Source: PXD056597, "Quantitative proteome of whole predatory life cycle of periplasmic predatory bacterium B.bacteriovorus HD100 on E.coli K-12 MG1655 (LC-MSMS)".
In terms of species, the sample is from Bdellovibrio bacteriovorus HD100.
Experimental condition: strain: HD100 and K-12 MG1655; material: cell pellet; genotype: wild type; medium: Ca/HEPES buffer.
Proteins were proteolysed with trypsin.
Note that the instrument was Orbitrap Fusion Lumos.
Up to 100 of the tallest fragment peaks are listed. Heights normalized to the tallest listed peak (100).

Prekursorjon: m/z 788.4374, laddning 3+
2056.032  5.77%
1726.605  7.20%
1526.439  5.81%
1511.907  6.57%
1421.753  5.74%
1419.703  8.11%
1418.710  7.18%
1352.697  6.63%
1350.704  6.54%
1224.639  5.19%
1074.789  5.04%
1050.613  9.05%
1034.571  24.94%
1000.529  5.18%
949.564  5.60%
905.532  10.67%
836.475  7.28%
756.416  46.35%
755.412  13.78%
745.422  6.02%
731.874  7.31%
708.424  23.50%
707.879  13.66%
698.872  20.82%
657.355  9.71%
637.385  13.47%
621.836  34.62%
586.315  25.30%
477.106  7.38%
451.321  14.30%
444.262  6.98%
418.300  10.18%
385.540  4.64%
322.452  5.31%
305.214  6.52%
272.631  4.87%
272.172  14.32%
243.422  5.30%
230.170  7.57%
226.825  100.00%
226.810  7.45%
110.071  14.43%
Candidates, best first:
1) [TMTpro]-ISEVTAEHAATLQAGEK[TMTpro] (confident, 99%)
Modified residues: a TMTpro tag on the N-terminus and a TMTpro tag on K17 | Formula: C90[13C]14H173N23[15N]4O34 | Matched intensity: 55% | Cleavages seen: 11 of 16 | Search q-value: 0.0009 | Taxon: Bdellovibrio bacteriovorus | Order taken from the database: S2-A6, G15-E16
Fragment assignments: 110.07 Imm-H; 305.21 tag ion; 418.30 b1+; 451.32 y1+; 586.32 b8++; 621.84 b9++; 637.39 y3+; 657.36 b10++; 698.87 b11-H2O++; 707.88 b11++; 708.42 y4+; 755.41 b12-H2O++; 756.42 y12-H2O++; 836.48 y5+; 905.53 b6+; 949.56 y6+; 1034.57 b7+; 1050.61 y7+